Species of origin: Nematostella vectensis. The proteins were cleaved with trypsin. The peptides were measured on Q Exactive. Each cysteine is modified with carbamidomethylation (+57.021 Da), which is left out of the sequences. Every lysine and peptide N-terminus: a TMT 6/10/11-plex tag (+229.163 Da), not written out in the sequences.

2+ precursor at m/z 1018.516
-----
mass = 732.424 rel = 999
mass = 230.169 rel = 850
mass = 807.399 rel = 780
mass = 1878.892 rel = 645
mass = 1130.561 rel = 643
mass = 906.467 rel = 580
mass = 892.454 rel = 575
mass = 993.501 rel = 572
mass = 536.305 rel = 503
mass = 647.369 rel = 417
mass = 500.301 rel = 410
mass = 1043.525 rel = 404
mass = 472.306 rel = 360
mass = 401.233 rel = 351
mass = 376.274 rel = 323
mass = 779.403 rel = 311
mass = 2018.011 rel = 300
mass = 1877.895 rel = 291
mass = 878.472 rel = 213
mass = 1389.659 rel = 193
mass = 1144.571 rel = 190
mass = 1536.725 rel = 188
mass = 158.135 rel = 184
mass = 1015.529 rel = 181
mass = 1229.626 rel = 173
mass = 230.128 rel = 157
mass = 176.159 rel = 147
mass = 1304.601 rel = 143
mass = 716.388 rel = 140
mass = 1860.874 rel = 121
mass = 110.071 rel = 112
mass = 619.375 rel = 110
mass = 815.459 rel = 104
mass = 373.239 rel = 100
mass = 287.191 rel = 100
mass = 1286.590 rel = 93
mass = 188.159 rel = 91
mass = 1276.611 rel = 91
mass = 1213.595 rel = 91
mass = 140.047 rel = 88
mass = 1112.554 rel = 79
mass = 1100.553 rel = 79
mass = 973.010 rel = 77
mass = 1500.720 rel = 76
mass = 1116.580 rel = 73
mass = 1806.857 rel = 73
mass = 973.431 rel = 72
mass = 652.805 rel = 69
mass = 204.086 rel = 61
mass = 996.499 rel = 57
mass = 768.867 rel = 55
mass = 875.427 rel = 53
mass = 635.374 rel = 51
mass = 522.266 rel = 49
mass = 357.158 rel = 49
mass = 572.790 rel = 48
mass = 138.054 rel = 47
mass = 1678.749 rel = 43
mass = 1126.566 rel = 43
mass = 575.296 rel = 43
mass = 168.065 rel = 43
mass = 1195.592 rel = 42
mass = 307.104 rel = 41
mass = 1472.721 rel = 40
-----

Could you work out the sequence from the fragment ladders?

Precursor at m/z 1018.516 and 2+, hence neutral mass 2035.017 Da.

y ladder as read from the C-terminus, with water plus a proton (19.018) as the base:
y1 376.274: +357.256 = K(+229.16)
y2 536.305: +160.031 = C(+57.02)
y3 635.374: +99.069 = V
y4 732.424: +97.050 = P
y5 892.454: +160.030 = C(+57.02)
y6 993.501: +101.047 = T
y7 1130.561: +137.060 = H
y8 1229.626: +99.065 = V
y9 1389.659: +160.033 = C(+57.02)
y10 1536.725: +147.066 = F
Step from the final y ion to the whole peptide (MH+): 499.30 = tentatively N + R, after taking off the terminal +229.16, order unknown

b-ion series, N-terminus onward, starting at 1.007 (a proton):
b1 287.191: +286.184 = G with the terminal +229.16
b2 401.233: +114.042 = N
b3 500.301: +99.068 = V
b4 647.369: +147.068 = F
b5 807.399: +160.030 = C(+57.02)
b6 906.467: +99.068 = V
b7 1043.525: +137.058 = H
b8 1144.571: +101.046 = T
b9 1304.601: +160.030 = C(+57.02)
b11 1500.720: +196.119 = tentatively P + V, order unknown
Delta (MH+ - H2O - last b): 517.29 = tentatively C(+57.02) + K(+229.16), order unknown

The sequence assigned to this spectrum is GNVFCVHTCPVCK, and its computed mass is 2035.021 Da.

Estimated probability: 0.99
Peak labels:
y4: 732.424
tag ion: 230.169
b5: 807.399
y7: 1130.561
b6: 906.467
y5: 892.454
y6: 993.501
y2: 536.305
b4: 647.369
b3: 500.301
b7: 1043.525
a3: 472.306
b2: 401.233
y1: 376.274
a5: 779.403
a6: 878.472
y9: 1389.659
b8: 1144.571
y10: 1536.725
a7: 1015.529
y8: 1229.626
b9: 1304.601
H immonium: 110.071
a4: 619.375
a2: 373.239
b1: 287.191
b9-H2O: 1286.590
a9: 1276.611
y7-H2O: 1112.554
b11: 1500.720
a8: 1116.580
b9^2: 652.805
y10^2: 768.867
y12^2: 875.427
y3: 635.374
b7^2: 522.266
int. CPV: 357.158
b8^2: 572.790
b8-H2O: 1126.566
a11: 1472.721